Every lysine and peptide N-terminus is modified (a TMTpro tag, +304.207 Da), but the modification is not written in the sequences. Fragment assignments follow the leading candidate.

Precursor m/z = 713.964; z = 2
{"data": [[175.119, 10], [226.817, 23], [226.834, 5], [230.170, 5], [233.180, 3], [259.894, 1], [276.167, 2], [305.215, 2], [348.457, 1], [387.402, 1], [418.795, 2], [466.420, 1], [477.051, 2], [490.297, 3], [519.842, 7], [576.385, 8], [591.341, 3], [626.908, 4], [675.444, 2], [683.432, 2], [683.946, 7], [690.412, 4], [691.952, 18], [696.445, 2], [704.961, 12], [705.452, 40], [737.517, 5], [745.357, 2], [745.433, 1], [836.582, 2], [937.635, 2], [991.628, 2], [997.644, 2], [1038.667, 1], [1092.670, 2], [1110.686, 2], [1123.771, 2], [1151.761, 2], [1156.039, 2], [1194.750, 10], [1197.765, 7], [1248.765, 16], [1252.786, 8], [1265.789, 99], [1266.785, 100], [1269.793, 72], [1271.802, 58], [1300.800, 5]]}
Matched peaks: [(175.119, "y1"), (276.167, "y2"), (305.215, "whole tag"), (490.297, "y4"), (519.842, "b4^2"), (576.385, "b5^2"), (591.341, "y5"), (626.908, "b6^2"), (690.412, "y6"), (704.961, "precursor-H2O^2"), (705.452, "precursor-NH3^2"), (737.517, "b1"), (836.582, "b2"), (937.635, "b3"), (1038.667, "b4"), (1123.771, "a5"), (1151.761, "b5")]
Proposed peptide: KVTTLTR
How sure: high, 99%
Alternatives: -
PTMs: only the fixed ones
Monoisotopic mass: 1425.9164 Da
Share of listed intensity explained: 19%
Residues the ladder does not order: none

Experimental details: Digestion of the proteins employed trypsin. Mass spectrometer: Orbitrap Fusion Lumos.